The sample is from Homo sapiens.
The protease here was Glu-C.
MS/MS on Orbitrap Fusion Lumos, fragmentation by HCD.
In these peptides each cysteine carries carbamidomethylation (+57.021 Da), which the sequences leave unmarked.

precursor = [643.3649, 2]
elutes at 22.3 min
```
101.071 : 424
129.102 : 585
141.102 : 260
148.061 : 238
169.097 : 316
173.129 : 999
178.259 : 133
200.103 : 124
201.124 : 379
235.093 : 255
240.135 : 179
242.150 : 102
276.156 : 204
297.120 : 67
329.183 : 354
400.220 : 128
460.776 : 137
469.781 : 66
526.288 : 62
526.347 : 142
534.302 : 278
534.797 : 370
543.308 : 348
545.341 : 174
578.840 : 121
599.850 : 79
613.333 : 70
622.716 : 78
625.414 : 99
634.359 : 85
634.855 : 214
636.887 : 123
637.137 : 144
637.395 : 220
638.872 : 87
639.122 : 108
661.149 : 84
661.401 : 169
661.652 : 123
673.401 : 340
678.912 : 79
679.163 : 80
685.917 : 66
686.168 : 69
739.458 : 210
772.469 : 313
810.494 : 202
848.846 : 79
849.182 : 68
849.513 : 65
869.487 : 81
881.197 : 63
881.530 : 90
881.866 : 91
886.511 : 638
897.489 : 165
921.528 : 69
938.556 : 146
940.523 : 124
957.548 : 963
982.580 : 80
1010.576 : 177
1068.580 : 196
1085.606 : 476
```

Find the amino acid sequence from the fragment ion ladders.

The neutral mass calculated from the precursor m/z 643.3649 and charge 2+ is 1284.715 Da.

The y ladder begins at 19.018 (water plus a proton) and is read from the C-terminus:
y1 148.061: +129.043 = E
y2 276.156: +128.095 = K
y4 545.341: +269.185 = possibly L/I + R (order not shown)
y5 673.401: +128.060 = Q
y6 772.469: +99.068 = V
y7 886.511: +114.042 = N
y8 957.548: +71.037 = A
y9 1085.606: +128.058 = Q
MH+ exceeds the last y ion by 200.12, corresponding to possibly L/I + S, or T + V (order not shown)

b ladder, read from the N-terminal end, beginning with a proton (1.007):
b2 201.124: +200.117 = possibly L/I + S, or T + V (order not shown)
b3 329.183: +128.059 = Q
b4 400.220: +71.037 = A
b6 613.333: +213.113 = possibly G + R, or N + V (order not shown)
b8 897.489: +284.156 = possibly Q + R (order not shown)
b9 1010.576: +113.087 = L/I
From the last b ion to the whole peptide (MH+ - H2O): 257.14 = possibly A + W, or E + K, or R + T (order not shown)

From b 897.489, y 545.341 and the neutral mass: 156.10 = R

Result: [200.117 Da]QANVQRLKE, incomplete where a mass is shown. L is written for L/I.

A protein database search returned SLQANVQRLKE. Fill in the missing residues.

SL weighs 200.116, for the gap of 200.117.
Total: 1284.715 Da calculated, 1284.715 Da from the precursor.

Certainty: 99%
Explained peaks:
mz,ion
101.071,immonium Q
148.061,y1
173.129,a2
200.103,int(QA)
201.124,b2
242.150,int(LQ)
276.156,y2
329.183,b3
400.220,b4
526.347,int(QRLK)
534.302,y9-H2O++
534.797,y9-NH3++
543.308,y9++
545.341,y4
599.850,y10++
613.333,b6
634.359,precursor-H2O++
634.855,precursor-NH3++
673.401,y5
772.469,y6
869.487,y7-NH3
886.511,y7
897.489,b8
940.523,y8-NH3
957.548,y8
982.580,a9
1010.576,b9
1068.580,y9-NH3
1085.606,y9